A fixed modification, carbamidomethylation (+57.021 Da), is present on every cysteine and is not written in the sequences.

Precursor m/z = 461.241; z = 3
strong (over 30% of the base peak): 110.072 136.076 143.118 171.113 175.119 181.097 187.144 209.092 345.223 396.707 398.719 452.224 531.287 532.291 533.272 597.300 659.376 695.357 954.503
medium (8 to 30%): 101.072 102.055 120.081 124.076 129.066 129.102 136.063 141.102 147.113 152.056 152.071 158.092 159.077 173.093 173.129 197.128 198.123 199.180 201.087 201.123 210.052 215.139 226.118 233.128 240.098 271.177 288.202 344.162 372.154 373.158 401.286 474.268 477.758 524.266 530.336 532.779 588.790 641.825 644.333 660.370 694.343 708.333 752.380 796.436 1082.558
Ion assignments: 175.119 y1, 288.202 y2, 401.286 y3, 530.336 y4, 659.376 y5, 796.436 y6, 398.719 y6++, 954.503 y8, 477.758 y8++, 1082.558 y9, 641.825 y11++, 171.113 b2, 158.092 y1-NH3, 271.177 y2-NH3, 532.779 y9-H2O++, 533.272 y9-NH3++, 597.300 y10-H2O++, 143.118 a2, 101.072 imm(Q), 102.055 imm(E), 110.072 imm(H)
Peptide candidates: {"VAEQGTHEELLR": "99%"}
Molecular formula: C58H96N18O21
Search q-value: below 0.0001
Residues whose order the peaks leave open: G5-T6

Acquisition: Species in the dataset: Caenorhabditis elegans and Homo sapiens. Cleaved with trypsin. Which instrument and fragmentation? Q Exactive HF and HCD.